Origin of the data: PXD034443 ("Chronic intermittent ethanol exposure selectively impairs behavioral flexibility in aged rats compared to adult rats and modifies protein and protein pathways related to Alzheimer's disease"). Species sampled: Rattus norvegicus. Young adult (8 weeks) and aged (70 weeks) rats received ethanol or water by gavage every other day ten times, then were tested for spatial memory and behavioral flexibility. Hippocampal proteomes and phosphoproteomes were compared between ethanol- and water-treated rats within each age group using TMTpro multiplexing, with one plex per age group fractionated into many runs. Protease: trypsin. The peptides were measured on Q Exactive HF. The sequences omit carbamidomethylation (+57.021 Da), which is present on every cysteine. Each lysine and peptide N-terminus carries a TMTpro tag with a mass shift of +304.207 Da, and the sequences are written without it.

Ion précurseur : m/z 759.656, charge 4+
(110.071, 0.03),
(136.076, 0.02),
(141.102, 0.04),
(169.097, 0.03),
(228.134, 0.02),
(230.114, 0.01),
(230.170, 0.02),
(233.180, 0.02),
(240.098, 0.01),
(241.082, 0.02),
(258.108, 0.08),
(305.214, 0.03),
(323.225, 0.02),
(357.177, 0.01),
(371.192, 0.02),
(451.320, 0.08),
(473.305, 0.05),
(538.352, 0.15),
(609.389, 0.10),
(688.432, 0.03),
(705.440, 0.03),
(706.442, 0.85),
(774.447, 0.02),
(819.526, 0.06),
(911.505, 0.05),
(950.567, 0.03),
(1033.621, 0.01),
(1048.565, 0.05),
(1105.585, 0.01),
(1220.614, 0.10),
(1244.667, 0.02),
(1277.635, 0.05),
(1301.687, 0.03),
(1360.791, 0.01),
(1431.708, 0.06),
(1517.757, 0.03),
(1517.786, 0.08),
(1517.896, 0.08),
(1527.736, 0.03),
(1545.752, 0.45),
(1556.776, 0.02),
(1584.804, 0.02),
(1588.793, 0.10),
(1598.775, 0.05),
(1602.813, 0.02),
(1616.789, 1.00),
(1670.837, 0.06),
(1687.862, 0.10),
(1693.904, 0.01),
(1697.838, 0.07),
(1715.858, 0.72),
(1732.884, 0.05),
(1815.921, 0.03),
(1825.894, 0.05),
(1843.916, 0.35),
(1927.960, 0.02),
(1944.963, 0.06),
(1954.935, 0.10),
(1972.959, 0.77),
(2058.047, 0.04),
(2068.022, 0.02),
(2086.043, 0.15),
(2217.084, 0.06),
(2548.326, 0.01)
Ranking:
1. PAPGFHHGDGPGNAVQEIMIPASK [99%]
Calculated mass: 3034.5944 Da | Intensity explained: 92% | Bonds covered: 19 of 23 | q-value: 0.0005 | From protein: Far upstream element-binding protein 1 (Fubp1, Q32PX7) | Position in protein: 168-191 | Observed mass: 3034.595 Da
Peak identities:
110.071,immonium H
141.102,int AP-CO
169.097,int AP
228.134,int VQ
230.114,int QE-CO
240.098,int QE-H2O
258.108,int QE
305.214,intact tag
357.177,int VQE
371.192,int QEI
451.320,y(1)
473.305,b(2)
538.352,y(2)
609.389,y(3)
688.432,y(4)-H2O
706.442,y(4)
774.447,b(5)
819.526,y(5)
911.505,b(6)
950.567,y(6)
1048.565,b(7)
1105.585,b(8)
1220.614,b(9)
1277.635,b(10)
1431.708,b(12)
1517.757,a(13)
1527.736,b(13)-H2O
1545.752,b(13)
1588.793,a(14)
1598.775,b(14)-H2O
1616.789,b(14)
1687.862,a(15)
1697.838,b(15)-H2O
1715.858,b(15)
1815.921,a(16)
1825.894,b(16)-H2O
1843.916,b(16)
1944.963,a(17)
1954.935,b(17)-H2O
1972.959,b(17)
2058.047,a(18)
2068.022,b(18)-H2O
2086.043,b(18)
2217.084,b(19)